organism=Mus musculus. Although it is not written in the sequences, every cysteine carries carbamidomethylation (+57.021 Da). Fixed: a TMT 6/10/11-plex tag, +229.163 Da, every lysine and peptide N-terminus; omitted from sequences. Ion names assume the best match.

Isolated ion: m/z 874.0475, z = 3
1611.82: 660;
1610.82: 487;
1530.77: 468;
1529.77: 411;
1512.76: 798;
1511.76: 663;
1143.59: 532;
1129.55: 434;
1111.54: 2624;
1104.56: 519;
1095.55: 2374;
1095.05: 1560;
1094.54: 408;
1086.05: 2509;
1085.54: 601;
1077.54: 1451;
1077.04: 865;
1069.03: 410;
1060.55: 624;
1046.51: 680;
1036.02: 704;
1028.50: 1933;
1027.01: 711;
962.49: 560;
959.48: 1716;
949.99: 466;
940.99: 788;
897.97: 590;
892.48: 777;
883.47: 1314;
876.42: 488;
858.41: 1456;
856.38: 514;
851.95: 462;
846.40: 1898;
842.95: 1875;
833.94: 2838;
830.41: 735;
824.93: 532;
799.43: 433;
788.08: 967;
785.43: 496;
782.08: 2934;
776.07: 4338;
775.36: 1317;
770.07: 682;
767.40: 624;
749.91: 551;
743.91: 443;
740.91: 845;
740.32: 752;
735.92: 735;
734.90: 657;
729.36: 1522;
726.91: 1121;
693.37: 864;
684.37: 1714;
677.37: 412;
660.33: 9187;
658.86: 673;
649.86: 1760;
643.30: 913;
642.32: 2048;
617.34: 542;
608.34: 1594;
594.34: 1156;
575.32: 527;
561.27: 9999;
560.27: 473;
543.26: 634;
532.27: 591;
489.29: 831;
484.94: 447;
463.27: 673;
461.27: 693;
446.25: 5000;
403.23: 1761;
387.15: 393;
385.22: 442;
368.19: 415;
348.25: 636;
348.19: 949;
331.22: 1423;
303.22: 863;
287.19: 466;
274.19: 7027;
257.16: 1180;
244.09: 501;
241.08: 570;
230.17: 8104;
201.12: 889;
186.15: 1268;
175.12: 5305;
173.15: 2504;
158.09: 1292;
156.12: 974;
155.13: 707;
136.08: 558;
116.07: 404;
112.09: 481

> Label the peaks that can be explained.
[(175.12, "y1 +R"), (274.19, "y2 +V"), (403.23, "y3 +E"), (532.27, "y4 +E"), (775.36, "y6 +DQ"), (846.40, "y7 +A"), (959.48, "y8 +L"), (331.22, "b1 +T"), (446.25, "b2 +D"), (561.27, "b3 +D"), (158.09, "y1-NH3"), (257.16, "y2-NH3"), (385.22, "y3-H2O"), (643.30, "y5-NH3"), (1028.50, "y9-H3PO4"), (543.26, "b3-H2O"), (729.36, "b5-H3PO4"), (858.41, "b6-H3PO4"), (608.34, "b7-H3PO4++"), (303.22, "a1"), (244.09, "int(DQ)"), (387.15, "int(QEE)"), (112.09, "imm R-NH3"), (230.17, "whole tag")]

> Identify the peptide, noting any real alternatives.
#1 TDDVS[Phospho]EKT[Phospho]S[Phospho]LADQEEVR (near certain)

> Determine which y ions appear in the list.
y1, y2, y3, y4, y6, y7 and y8.

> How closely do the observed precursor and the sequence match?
+1.7 ppm, based on a calculated m/z of 874.0460.